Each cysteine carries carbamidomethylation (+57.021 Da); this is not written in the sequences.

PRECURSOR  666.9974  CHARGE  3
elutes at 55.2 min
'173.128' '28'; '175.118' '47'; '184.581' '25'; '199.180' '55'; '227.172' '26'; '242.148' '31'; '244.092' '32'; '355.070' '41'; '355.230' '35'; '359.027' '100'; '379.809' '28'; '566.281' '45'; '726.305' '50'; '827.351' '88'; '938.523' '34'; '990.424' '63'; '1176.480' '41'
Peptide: LLQLAGVQDAYTCSSGSTK, fairly high, 90%
Mods: only the fixed ones
Chemical formula: C84H139N23O31S
Calculated mass: 1997.9728 Da
Precursor mass error: -1.2 ppm
Intensity explained: 65%
Bonds covered: 8 of 18
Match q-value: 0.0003
Species: Aspergillus brasiliensis
Observed mass: 1997.970 Da
Stretches of unproven order: L4-Q8, S14-K19
Assigned peaks: 199.18 a2; 227.17 b2; 242.15 int(LQ); 244.09 int(QD); 355.23 b3; 566.28 y6; 726.31 y7; 827.35 y8; 938.52 b9; 990.42 y9; 1176.48 y11

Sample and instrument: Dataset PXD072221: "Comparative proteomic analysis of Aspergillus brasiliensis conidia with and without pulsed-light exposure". Species of origin: Aspergillus brasiliensis CBS 101740. Proteolytic enzyme: trypsin. Mass spectrometer: Q Exactive HF.